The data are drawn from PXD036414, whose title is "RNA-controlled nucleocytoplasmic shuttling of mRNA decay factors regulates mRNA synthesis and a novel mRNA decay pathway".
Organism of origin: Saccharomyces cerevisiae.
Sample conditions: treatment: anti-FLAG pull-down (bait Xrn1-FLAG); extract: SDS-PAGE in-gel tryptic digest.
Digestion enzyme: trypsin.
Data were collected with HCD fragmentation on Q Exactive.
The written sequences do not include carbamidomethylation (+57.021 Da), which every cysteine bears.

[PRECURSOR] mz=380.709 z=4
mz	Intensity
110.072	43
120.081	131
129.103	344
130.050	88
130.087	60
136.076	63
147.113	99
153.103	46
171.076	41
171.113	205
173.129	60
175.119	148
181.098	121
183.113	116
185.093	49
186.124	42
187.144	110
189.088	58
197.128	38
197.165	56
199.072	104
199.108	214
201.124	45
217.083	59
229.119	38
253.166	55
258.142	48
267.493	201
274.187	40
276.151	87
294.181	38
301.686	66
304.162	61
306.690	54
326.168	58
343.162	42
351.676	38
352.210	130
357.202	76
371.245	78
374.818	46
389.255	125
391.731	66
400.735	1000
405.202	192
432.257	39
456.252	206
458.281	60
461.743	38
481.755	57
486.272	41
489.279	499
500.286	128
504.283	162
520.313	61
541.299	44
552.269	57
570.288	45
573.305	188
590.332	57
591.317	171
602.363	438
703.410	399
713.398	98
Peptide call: KFLDSEPTIGKER [99%]
Monoisotopic mass: 1518.8042 Da | Bonds covered: 10 of 12 | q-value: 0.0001 | Taxon: Saccharomyces cerevisiae | Measured neutral mass: 1518.807 Da | Stretches of unproven order: K1-L3
Matched peaks:
400.735	y7^2+
489.279	y4
602.363	y5
703.410	y6
199.108	int PT
456.252	y8-18^2+
171.113	int IG
267.493	y7^3+
573.305	b5-18
591.317	b5
504.283	b4
175.119	y1
120.081	immonium F
352.210	y6^2+
389.255	b3
181.098	int PT-18
199.072	int SE-18
371.245	b3-18
301.686	y5^2+
391.731	y7-18^2+
304.162	y2
217.083	int SE
189.088	int SE-28
201.124	int LD-28
186.124	b3-18^2+
486.272	b4-18
432.257	y3
351.676	b6-18^2+
229.119	int LD